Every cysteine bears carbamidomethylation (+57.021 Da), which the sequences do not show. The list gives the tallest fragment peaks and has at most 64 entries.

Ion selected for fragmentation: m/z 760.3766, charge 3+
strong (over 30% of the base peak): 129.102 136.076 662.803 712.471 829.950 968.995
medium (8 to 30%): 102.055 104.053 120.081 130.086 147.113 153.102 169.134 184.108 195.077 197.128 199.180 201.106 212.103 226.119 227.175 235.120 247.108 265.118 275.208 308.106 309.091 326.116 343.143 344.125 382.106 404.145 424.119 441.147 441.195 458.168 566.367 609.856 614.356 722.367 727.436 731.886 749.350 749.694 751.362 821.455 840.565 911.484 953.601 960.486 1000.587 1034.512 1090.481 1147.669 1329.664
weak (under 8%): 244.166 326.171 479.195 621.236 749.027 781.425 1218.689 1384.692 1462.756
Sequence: NPMDYPVEDAFCKPQLVKK, near certain
Modifications: only the fixed ones
Calculated monoisotopic mass: 2278.1126 Da
Mass error: -2.0 ppm
Intensity explained: 70%
Bond coverage: 14 of 18
Source protein: Retinoic acid-induced protein 3 (GPRC5A, Q8NFJ5)
Location: 273-291
Species: Homo sapiens
Fragment assignments:
147.113  y1 +K
275.208  y2 +K
712.471  y6
840.565  y7 +K
1000.587  y8 +C
1147.669  y9 +F
1218.689  y10 +A
609.856  y10(2+)
1462.756  y12 +ED
731.886  y12(2+)
781.425  y13(2+) +V
829.950  y14(2+) +P
911.484  y15(2+) +Y
968.995  y16(2+) +D
1034.512  y17(2+) +M
722.367  y18(3+) +P
212.103  b2 +NP
343.143  b3 +M
458.168  b4 +D
621.236  b5 +Y
129.102  y1-H2O
130.086  y1-NH3
960.486  y16-NH3(2+)
195.077  b2-NH3
326.116  b3-NH3
441.147  b4-NH3
184.108  a2
169.134  PV-CO internal
197.128  PV internal
226.119  PQ internal
308.106  FC internal
326.171  PVE internal
344.125  PMD internal
441.195  PVED internal
566.367  PQLVK internal
102.055  imm(E)
104.053  imm(M)
120.081  imm(F)
136.076  imm(Y)

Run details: Sample: Homo sapiens. Conditions of this sample: material: cell line; strain: PEO1. Proteins were proteolysed with trypsin. Ion dissociation was performed by HCD.